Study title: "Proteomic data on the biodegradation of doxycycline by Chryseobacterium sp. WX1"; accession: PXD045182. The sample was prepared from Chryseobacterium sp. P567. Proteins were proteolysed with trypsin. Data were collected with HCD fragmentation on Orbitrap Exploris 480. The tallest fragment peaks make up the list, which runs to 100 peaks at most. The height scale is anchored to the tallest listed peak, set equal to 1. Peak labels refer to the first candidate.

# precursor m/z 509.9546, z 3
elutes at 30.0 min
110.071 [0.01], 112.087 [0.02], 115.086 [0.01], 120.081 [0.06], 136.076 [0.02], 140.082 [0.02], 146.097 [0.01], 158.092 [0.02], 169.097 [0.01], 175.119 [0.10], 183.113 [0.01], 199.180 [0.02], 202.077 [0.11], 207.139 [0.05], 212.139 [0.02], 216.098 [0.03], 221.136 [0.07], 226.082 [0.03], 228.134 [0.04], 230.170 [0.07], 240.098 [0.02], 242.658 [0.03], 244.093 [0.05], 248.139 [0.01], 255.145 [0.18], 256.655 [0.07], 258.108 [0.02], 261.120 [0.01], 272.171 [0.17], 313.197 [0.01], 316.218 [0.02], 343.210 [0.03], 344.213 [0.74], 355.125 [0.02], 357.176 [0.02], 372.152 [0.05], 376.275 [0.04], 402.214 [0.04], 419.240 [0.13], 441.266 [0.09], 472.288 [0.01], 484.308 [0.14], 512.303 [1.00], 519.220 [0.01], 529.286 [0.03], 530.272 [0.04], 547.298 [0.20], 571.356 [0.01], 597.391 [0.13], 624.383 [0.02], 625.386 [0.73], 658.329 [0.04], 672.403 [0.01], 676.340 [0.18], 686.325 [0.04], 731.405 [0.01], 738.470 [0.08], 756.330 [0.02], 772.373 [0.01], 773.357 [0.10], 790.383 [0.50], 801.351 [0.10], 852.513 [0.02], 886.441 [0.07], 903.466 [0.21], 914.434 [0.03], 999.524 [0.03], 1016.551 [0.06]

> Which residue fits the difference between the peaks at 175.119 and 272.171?
They sit 97.052 apart, and that matches proline (P) (residue mass 97.053).

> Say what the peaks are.
175.119: y1
272.171: y2
419.240: y3
547.298: y4
676.340: y5
790.383: y6
903.466: y7
1016.551: y8
344.213: b1
441.266: b2
512.303: b3
625.386: b4
738.470: b5
852.513: b6
158.092: y1-NH3
255.145: y2-NH3
402.214: y3-NH3
529.286: y4-H2O
530.272: y4-NH3
658.329: y5-H2O
772.373: y6-H2O
773.357: y6-NH3
886.441: y7-NH3
999.524: y8-NH3
316.218: a1
484.308: a3
597.391: a4
169.097: PA internal
216.098: NE-CO internal
226.082: NE-H2O internal
228.134: IN internal
240.098: EQ-H2O internal
244.093: NE internal
258.108: EQ internal
357.176: INE internal
372.152: NEQ internal
519.220: NEQF internal
112.087: Imm-R-NH3
120.081: Imm-F
230.170: intact tag

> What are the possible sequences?
[TMT6plex]-NPAIINEQFPR
ID confidence: 0.99

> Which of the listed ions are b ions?
b1, b2, b3, b4, b5 and b6.

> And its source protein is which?
Luciferase-like monooxygenase (EG352_11315, A0AAD1DUZ0, Chryseobacterium indologenes), residues 125 to 135; it is shared, with other genes numbering 2.

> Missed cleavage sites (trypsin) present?
No, none.